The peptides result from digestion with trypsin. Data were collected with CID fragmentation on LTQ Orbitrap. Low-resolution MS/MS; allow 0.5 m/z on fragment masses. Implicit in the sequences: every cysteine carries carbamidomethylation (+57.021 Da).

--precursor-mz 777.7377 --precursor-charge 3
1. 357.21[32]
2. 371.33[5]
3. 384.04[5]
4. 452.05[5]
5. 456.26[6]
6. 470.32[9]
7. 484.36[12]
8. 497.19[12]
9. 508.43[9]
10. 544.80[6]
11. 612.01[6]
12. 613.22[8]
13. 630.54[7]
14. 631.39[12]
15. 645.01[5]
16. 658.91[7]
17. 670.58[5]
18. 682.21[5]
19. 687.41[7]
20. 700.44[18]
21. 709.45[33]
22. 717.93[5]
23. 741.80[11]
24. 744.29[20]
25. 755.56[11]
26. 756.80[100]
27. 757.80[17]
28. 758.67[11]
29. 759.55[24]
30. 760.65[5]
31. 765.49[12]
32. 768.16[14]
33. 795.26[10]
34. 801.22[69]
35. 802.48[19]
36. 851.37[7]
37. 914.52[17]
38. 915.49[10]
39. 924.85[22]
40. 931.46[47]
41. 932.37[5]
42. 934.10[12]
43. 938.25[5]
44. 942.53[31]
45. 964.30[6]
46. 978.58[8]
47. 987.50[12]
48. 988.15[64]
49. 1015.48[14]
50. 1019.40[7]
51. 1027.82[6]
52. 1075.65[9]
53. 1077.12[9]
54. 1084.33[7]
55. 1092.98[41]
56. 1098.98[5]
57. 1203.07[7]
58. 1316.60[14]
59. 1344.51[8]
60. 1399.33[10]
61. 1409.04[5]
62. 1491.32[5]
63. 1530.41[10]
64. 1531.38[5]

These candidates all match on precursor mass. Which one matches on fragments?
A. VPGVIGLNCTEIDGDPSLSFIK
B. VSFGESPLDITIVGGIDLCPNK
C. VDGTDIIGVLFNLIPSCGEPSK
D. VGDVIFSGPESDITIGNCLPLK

Answer: D (VGDVIFSGPESDITIGNCLPLK).

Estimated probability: 99%
Fragment annotation: 357.21 (y3+), 371.33 (b4+), 456.26 (a5+), 470.32 (y4+), 484.36 (b5+), 508.43 (y9++), 544.80 (b11++), 631.39 (b6+), 658.91 (b13++), 700.44 (b14-H2O++ or b7-H2O+), 709.45 (b14++), 744.29 (y6+), 756.80 (b15-H2O++), 801.22 (y7+), 914.52 (y8+), 915.49 (y8+ iso1), 924.85 (y17++), 931.46 (b18++), 988.15 (b19++), 1015.48 (y9+), 1092.98 (b21++), 1316.60 (b13+)